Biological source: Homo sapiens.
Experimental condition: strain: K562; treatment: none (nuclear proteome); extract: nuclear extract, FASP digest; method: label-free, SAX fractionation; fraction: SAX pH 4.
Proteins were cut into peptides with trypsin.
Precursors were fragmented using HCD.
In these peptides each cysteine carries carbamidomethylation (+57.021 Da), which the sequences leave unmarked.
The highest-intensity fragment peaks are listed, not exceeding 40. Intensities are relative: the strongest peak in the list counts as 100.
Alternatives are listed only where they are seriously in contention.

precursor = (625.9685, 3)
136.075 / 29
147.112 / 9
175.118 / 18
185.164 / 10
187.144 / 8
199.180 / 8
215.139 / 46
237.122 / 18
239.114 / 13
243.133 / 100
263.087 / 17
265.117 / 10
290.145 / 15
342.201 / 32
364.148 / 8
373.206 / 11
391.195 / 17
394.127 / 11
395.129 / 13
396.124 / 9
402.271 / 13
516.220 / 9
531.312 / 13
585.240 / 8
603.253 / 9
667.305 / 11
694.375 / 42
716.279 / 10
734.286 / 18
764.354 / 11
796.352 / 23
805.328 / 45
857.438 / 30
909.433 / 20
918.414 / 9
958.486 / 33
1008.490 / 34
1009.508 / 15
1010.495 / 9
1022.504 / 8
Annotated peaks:
- 136.075: imm Y
- 147.112: y1
- 239.114: b2
- 364.148: int. YEA
- 402.271: y4
- 516.220: b4
- 531.312: y5
- 585.240: b5-18
- 603.253: b5
- 694.375: y6
- 716.279: b6-18
- 734.286: b6
- 805.328: b7
- 857.438: y7
- 918.414: b8
- 958.486: y8
Top candidate: THNYSMAITYYEAALK
Chance of being right: 99%
Formula: C85H126N20O26S | Mass error: -1.9 ppm | Bond coverage: 11 of 15 | Observed mass: 1874.884 Da | Order taken from the database: T1-H2, N3-Y4, A13-L15